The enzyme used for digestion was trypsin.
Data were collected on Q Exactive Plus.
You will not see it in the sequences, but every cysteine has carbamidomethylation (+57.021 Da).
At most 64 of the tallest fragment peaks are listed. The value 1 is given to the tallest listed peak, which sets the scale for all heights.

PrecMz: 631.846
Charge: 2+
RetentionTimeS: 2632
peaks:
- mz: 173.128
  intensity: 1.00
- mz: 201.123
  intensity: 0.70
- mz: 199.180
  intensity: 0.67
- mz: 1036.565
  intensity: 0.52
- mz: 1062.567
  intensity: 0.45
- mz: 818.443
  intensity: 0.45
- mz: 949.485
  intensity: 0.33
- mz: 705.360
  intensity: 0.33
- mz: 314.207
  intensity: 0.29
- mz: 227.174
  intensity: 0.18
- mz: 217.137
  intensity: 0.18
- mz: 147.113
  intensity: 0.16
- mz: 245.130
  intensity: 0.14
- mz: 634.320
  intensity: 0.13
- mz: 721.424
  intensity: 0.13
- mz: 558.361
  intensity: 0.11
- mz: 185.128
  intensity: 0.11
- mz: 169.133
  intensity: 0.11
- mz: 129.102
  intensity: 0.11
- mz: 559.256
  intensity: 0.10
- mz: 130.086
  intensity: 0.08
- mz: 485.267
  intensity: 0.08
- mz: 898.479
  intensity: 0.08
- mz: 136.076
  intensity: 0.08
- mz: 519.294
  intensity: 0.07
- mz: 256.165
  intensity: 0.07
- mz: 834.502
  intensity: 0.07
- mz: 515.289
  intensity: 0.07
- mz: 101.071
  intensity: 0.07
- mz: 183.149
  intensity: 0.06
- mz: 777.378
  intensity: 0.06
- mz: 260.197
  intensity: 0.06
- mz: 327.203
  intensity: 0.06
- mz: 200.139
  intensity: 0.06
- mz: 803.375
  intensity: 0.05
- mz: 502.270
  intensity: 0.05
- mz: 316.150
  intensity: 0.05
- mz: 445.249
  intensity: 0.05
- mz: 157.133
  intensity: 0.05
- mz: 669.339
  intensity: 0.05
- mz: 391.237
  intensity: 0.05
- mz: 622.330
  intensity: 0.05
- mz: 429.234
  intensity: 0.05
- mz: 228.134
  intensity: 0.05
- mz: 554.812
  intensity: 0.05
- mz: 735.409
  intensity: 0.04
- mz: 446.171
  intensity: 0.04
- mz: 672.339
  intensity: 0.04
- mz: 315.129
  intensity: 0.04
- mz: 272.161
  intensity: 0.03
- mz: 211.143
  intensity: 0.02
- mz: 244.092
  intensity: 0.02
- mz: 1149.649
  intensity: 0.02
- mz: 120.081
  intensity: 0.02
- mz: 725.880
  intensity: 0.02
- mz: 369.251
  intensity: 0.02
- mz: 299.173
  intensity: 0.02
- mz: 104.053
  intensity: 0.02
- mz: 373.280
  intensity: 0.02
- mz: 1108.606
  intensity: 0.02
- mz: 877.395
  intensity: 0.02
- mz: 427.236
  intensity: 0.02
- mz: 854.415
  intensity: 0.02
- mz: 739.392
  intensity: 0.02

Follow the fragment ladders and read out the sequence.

Precursor: m/z 631.846; charge: 2+; neutral mass: 1261.677 Da.

y ladder (C-terminus first), start = water + proton (19.018):
y1 147.113: +128.095 = K
y2 260.197: +113.084 = L/I
y3 391.237: +131.040 = M
y4 519.294: +128.057 = Q
y5 634.320: +115.026 = D
y6 705.360: +71.040 = A
y7 818.443: +113.083 = L/I
y8 949.485: +131.042 = M
y9 1062.567: +113.082 = L/I
Whole peptide (MH+) minus the last y ion: 200.12 = a gap that fits L/I + S, or T + V (order open)

We read the b series from the N-terminus, starting from a proton (1.007):
b2 201.123: +200.116 = a gap that fits L/I + S, or T + V (order open)
b3 314.207: +113.084 = L/I
b4 445.249: +131.042 = M

The steps fix [200.116 Da]LMLADQMLK, where a mass stands for residues that they leave open. Mass does not tell L from I, so L stands for either.

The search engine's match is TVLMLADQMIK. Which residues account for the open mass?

200.116: TV, 200.116 by calculation
The whole peptide comes to 1261.677 Da, against 1261.677 measured.

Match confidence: 99%
Fragment matches: {"101.071": "imm(Q)", "104.053": "imm(M)", "129.102": "y_1-18", "130.086": "y_1-17", "147.113": "y_1", "157.133": "int LA-28", "173.128": "a_2", "185.128": "int LA", "201.123": "b_2", "217.137": "int LM-28", "244.092": "int DQ", "245.130": "int LM", "260.197": "y_2", "314.207": "b_3", "315.129": "int ADQ", "391.237": "y_3", "427.236": "b_4-18", "445.249": "b_4", "446.171": "int ADQM", "502.270": "y_4-17", "519.294": "y_4", "634.320": "y_5", "705.360": "y_6", "818.443": "y_7", "949.485": "y_8", "1062.567": "y_9"}
Probably co-isolated: LISDLYGQLIK [z=2] - b_2 227.174, y_3 373.280, b_4 429.234, y_5 558.361, y_6 721.424, y_7 834.502, y_9 1036.565, y_10 1149.649